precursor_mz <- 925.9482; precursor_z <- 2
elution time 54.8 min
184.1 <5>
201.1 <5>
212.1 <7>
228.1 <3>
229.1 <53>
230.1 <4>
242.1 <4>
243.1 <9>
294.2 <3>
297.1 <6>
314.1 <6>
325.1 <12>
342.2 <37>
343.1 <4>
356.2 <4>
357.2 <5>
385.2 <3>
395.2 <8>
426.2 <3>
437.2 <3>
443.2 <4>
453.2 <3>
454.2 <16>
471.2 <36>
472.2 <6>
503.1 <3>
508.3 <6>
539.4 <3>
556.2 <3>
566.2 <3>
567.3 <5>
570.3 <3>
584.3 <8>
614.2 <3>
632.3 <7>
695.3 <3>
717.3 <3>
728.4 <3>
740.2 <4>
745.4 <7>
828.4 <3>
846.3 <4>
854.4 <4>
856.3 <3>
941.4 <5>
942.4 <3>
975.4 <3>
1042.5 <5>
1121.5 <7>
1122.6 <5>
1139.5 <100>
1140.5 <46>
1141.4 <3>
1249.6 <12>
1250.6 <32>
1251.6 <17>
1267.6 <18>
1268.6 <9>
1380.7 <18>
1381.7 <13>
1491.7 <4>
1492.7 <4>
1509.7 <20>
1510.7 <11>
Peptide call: NNIEIQPTSNCEITFK
Reliability: near certain, 99%
Mods: none
Molecular formula: C79H127N21O28S
Calculated mass: 1849.8880 Da
Precursor error: -3.3 ppm
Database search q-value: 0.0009
Protein: Titin (TTN, Q8WZ42)
Position in protein: 9213-9228
Protein's organism: Homo sapiens
Measured neutral mass: 1849.882 Da
Residues whose order the peaks leave open: C11-E12, F15-K16
Peak assignments: 201.1 a2 | 212.1 b2-NH3 | 229.1 b2 | 294.2 y2 | 325.1 b3-NH3 | 342.2 b3 | 395.2 y3 | 443.2 a4 | 453.2 b4-H2O | 454.2 b4-NH3 | 471.2 b4 | 472.2 b4 isotope | 508.3 y4 | 556.2 a5 | 567.3 b5-NH3 | 570.3 y10 2+ | 584.3 b5 | 695.3 b6-NH3 | 740.2 y6 | 854.4 y7 | 941.4 y8 | 942.4 y8 isotope | 1042.5 y9 | 1121.5 y10-H2O | 1139.5 y10 | 1140.5 y10 isotope | 1249.6 y11-H2O | 1250.6 y11-NH3 | 1251.6 y11-NH3 isotope | 1267.6 y11 | 1268.6 y11 isotope | 1380.7 y12 | 1381.7 y12 isotope | 1491.7 y13-H2O | 1509.7 y13 | 1510.7 y13 isotope

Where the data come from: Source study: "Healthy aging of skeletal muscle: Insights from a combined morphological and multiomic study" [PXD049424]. The sample was obtained from Homo sapiens. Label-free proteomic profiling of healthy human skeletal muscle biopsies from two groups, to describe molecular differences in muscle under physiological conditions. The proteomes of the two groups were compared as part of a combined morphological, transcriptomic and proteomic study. The sample: material: skeletal muscle biopsy; clinical group: healthy (no neuromuscular disorder); extract: whole tissue protein lysate, tryptic digest. Digest: trypsin. Data were collected with HCD fragmentation on Orbitrap Fusion Lumos. Fragment tolerance: 0.5 m/z.